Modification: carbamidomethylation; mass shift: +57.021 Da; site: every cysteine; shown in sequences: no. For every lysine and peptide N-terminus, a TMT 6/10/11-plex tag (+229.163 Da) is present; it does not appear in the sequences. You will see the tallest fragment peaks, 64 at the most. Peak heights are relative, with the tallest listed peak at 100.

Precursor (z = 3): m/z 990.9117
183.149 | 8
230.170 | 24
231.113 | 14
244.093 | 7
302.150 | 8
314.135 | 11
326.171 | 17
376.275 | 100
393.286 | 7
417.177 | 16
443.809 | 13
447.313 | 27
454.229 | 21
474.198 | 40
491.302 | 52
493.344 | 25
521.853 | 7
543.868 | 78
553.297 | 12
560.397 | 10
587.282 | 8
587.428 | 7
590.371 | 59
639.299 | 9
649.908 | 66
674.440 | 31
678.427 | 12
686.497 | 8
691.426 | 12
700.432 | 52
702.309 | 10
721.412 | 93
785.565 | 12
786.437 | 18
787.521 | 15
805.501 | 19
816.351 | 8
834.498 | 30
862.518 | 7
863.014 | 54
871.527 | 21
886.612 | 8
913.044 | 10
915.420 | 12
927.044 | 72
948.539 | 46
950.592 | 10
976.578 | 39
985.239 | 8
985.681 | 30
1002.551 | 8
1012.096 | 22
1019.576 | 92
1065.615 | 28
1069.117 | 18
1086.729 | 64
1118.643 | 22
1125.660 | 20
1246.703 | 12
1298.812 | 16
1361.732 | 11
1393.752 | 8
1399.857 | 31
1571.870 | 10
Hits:
  KVVTVTPDTPLDQVANLMVDK, 99%
PTMs: only the fixed ones
Monoisotopic mass: 2969.7080 Da
Error: +1.8 ppm
Share of listed intensity explained: 81%
Backbone bonds with an ion: 18 of 20
Protein: CBS domain-containing protein (DQK91_06750, A0A6P1ZIB9)
Residues: 101-121
Identified fragments:
ion	m/z
whole tag	230.170
internal-DQ	244.093
internal-TPD	314.135
internal-PLD	326.171
y1	376.275
b3^2	393.286
b4^2	443.809
internal-PLDQ	454.229
y2	491.302
b5^2	493.344
b6^2	543.868
internal-PLDQV	553.297
b1	587.428
y3	590.371
internal-PDTPLD	639.299
b8^2	649.908
b2	686.497
b9-H2O^2	691.426
b9^2	700.432
y4	721.412
b3	785.565
y12^2	786.437
b11^2	805.501
y5	834.498
b12^2	863.014
b4	886.612
b13^2	927.044
y6	948.539
b14^2	976.578
precursor-NH3^3	985.239
b5	985.681
y7-NH3	1002.551
b15^2	1012.096
y7	1019.576
b16^2	1069.117
b6	1086.729
y8	1118.643
b17^2	1125.660
y9	1246.703
b8	1298.812
y10	1361.732
b9	1399.857
y12	1571.870

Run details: The sample was obtained from Oceanidesulfovibrio marinus. Sample conditions: run type: fraction series; strain: CS1; material: cells. Proteins were digested with trypsin. For these measurements the instrument was Q Exactive Plus and fragmentation was done by HCD.